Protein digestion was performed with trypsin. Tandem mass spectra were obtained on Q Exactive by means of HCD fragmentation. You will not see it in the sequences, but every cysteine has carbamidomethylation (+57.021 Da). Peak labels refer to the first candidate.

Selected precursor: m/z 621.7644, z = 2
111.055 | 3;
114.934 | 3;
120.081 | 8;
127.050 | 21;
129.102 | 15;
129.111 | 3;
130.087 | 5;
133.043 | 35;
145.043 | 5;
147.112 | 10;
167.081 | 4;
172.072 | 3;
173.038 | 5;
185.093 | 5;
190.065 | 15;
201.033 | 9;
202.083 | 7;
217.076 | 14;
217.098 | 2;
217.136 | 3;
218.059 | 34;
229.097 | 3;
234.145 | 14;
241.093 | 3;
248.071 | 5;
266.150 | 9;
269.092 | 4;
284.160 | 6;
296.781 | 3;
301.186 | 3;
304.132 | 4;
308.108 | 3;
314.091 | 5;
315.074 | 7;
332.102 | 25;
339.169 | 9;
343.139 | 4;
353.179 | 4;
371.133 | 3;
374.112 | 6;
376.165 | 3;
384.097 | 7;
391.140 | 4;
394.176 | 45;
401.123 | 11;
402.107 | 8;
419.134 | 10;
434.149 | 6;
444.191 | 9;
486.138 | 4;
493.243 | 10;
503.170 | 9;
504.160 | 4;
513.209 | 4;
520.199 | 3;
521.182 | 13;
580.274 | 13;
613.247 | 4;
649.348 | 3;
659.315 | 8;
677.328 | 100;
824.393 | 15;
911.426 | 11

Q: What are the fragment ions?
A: [(147.112, "y1 +K"), (234.145, "y2 +S"), (394.176, "y3 +C"), (493.243, "y4 +V"), (580.274, "y5 +S"), (677.328, "y6 +P"), (339.169, "y6^2"), (824.393, "y7 +F"), (911.426, "y8 +S"), (218.059, "b2 +CG"), (332.102, "b3 +N"), (419.134, "b4 +S"), (129.102, "y1-H2O"), (130.087, "y1-NH3"), (376.165, "y3-H2O"), (659.315, "y6-H2O"), (314.091, "b3-H2O"), (315.074, "b3-NH3"), (401.123, "b4-H2O"), (402.107, "b4-NH3"), (133.043, "a1"), (190.065, "a2"), (391.140, "a4"), (613.247, "p-NH3^2"), (167.081, "internal PS-H2O"), (172.072, "internal GN"), (185.093, "internal PS"), (202.083, "internal NS"), (248.071, "internal CS"), (266.150, "internal PSV-H2O"), (284.160, "internal PSV"), (444.191, "internal PSVC"), (120.081, "F immonium")]

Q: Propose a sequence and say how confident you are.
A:
1. CGNSFPSVCSK	99%

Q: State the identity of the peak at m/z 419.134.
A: The peak at m/z 419.134 belongs to b4, i.e. the first 4 residues (CGNS), charge 1+.

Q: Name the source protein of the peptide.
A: Serum lectin isoform 1 precursor isoform X1 (ssl-2, A0ABM3E246), residues 171 to 181 (other genes whose proteins hold it: 6).

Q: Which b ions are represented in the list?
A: b2, b3 and b4.